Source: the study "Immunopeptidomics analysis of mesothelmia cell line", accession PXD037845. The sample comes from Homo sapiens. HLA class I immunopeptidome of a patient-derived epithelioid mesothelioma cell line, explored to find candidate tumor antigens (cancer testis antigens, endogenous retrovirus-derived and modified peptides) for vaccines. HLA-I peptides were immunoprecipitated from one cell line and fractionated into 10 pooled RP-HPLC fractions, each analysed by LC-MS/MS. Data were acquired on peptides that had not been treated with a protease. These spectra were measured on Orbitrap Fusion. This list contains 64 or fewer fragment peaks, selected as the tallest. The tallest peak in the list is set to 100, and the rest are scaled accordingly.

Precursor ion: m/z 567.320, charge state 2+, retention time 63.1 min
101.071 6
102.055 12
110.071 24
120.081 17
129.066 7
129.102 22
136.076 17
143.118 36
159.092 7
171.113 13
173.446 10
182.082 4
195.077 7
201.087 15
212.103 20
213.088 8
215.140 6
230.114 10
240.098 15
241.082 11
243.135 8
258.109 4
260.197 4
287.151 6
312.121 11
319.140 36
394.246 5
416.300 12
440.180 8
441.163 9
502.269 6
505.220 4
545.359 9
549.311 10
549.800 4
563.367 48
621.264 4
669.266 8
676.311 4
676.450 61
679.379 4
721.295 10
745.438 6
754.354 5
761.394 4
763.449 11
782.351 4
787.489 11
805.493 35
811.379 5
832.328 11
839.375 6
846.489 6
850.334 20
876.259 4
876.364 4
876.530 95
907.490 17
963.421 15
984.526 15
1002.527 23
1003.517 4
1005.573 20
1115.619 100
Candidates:
#1 QEAELFRKI	99%
Mods: none; Cleavages seen: 7 of 8; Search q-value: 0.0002; Protein match: Protein FAM161B (FAM161B, Q96MY7); Organism: Homo sapiens; Neutral mass: 1132.625 Da; Order taken from the database: K8-I9
Identified fragments:
101.071	a1+
102.055	imm. E
120.081	imm. F
201.087	internal EA
215.140	internal EL-CO
230.114	a2+
240.098	b2-H2O+
241.082	b2-NH3+
243.135	internal EL
258.109	b2+
260.197	y2+
312.121	b3-NH3+
394.246	y6-H2O++
416.300	y3+
440.180	b4-H2O+
441.163	b4-NH3+
545.359	y4-H2O+
563.367	y4+
676.450	y5+
787.489	y6-H2O+
805.493	y6+
876.530	y7+
984.526	b8-H2O+
1005.573	y8+
Further peaks fit a co-eluting peptide: AVIEDTWHY (2+), giving b2+ 171.113, y1+ 182.082, y2+ 319.140, y3+ 505.220, y5+ 721.295, y6+ 850.334, y7+ 963.421